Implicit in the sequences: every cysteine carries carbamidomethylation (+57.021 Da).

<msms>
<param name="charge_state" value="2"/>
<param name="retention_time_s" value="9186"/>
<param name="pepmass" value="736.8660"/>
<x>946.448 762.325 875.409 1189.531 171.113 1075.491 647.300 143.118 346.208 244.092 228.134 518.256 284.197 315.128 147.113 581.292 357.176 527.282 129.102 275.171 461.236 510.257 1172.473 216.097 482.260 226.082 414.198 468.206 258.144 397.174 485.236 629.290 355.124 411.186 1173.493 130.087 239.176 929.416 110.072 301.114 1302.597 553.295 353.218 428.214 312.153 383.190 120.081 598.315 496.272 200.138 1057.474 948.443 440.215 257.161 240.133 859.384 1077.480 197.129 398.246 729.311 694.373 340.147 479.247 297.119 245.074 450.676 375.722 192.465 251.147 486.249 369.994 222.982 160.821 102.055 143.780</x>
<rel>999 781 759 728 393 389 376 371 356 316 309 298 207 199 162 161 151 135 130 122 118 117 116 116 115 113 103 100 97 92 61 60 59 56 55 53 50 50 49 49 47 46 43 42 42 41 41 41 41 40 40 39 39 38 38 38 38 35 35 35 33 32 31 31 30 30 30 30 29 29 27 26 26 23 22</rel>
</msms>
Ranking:
1. GLINEALDEGDAQK | 99%
Mods: none; Elemental formula: C61H101N17O25; Bond coverage: 12 of 13; Species: Homo sapiens; Neutral mass: 1471.717 Da; Order not fixed by the main ion series: G1-L2
Peak identities: 147.113 = y1 | 275.171 = y2 | 346.208 = y3 | 461.236 = y4 | 518.256 = y5 | 647.300 = y6 | 762.325 = y7 | 875.409 = y8 | 946.448 = y9 | 1075.491 = y10 | 1189.531 = y11 | 171.113 = b2 | 284.197 = b3 | 527.282 = b5 | 598.315 = b6 | 129.102 = y1-H2O | 130.087 = y1-NH3 | 257.161 = y2-H2O | 258.144 = y2-NH3 | 629.290 = y6-H2O | 929.416 = y9-NH3 | 1057.474 = y10-H2O | 510.257 = b5-NH3 | 581.292 = b6-NH3 | 694.373 = b7-NH3 | 143.118 = a2 | 200.138 = internal IN-CO | 216.097 = internal NE-CO | 226.082 = internal NE-H2O | 228.134 = internal IN | 244.092 = internal NE | 245.074 = internal DE | 297.119 = internal NEA-H2O | 315.128 = internal NEA | 357.176 = internal INE | 428.214 = internal INEA | 102.055 = immonium E

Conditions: Source species: Homo sapiens. Experimental condition: material: peripheral blood mononuclear cell nuclear extract; treatment: none (nuclear proteome); extract: nuclear extract, FASP digest; method: label-free, SAX fractionation; fraction: SAX pH 8. Fragmentation was done with HCD.